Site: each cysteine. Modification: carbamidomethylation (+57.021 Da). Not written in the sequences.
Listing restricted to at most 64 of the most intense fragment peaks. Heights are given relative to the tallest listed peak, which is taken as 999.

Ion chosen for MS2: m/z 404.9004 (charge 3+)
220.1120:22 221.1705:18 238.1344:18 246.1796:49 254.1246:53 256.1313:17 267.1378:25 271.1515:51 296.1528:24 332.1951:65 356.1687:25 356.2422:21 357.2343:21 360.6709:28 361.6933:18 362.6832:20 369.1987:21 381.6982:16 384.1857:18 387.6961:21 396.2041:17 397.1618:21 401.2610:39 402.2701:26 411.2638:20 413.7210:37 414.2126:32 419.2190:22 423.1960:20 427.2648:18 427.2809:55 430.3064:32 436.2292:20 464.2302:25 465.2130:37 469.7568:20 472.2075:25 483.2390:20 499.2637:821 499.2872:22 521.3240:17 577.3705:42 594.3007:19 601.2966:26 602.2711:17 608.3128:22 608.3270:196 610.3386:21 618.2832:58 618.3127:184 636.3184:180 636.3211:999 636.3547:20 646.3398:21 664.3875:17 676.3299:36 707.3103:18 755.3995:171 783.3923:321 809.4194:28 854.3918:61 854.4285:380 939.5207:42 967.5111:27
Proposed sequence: NRLDHFAIVK
Match probability: 99%
Other possibilities: -
Theoretical neutral mass: 1211.6775 Da
Intensity explained: 72%
Residues whose order the peaks leave open: N1-R2, L3-D4, V9-K10
Fragment ions:
* 246.1796 = y2
* 430.3064 = y4
* 577.3705 = y5
* 271.1515 = b2
* 499.2637 = b4
* 636.3211 = b5
* 783.3923 = b6
* 854.4285 = b7
* 967.5111 = b8
* 254.1246 = b2-NH3
* 618.3127 = b5-H2O
* 356.2422 = a3
* 608.3270 = a5
* 755.3995 = a6
* 939.5207 = a8
* 332.1951 = internal FAI

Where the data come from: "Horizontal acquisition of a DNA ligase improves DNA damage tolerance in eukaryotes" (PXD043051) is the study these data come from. The sample was obtained from Adineta vaga. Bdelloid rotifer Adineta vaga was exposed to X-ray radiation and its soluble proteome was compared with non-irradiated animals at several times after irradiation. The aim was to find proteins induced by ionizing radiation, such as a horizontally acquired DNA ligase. Recorded for this sample: material: whole animal soluble protein extract. The enzyme used for digestion was trypsin. Spectra from timsTOF Pro.